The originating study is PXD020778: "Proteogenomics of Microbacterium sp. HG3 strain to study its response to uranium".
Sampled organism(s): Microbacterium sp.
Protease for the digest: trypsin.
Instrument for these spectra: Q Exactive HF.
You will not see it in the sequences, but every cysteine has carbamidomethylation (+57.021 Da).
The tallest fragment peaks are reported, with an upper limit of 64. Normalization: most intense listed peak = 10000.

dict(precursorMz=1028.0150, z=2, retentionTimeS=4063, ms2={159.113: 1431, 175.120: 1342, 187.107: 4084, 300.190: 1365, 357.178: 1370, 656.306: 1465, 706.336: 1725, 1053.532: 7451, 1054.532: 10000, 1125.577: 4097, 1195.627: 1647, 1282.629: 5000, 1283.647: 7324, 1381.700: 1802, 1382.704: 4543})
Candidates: {"SVLENMVSAAPHITETEAR": 0.90}
PTMs: none; Monoisotopic mass: 2054.0103 Da; Intensity explained: 52%; Bond coverage: 8 of 18; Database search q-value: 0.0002; Precursor neutral mass: 2054.015 Da; Order taken from the database: S1-V2, E4-M6, P11-I13, T14-A18
Identified fragments: 159.113 = a_2+; 175.120 = y_1+; 187.107 = b_2+; 300.190 = b_3+; 357.178 = internal LEN; 656.306 = b_6-H2O+; 706.336 = y_6+; 1053.532 = y_9+; 1195.627 = y_11+; 1282.629 = y_12+; 1381.700 = y_13+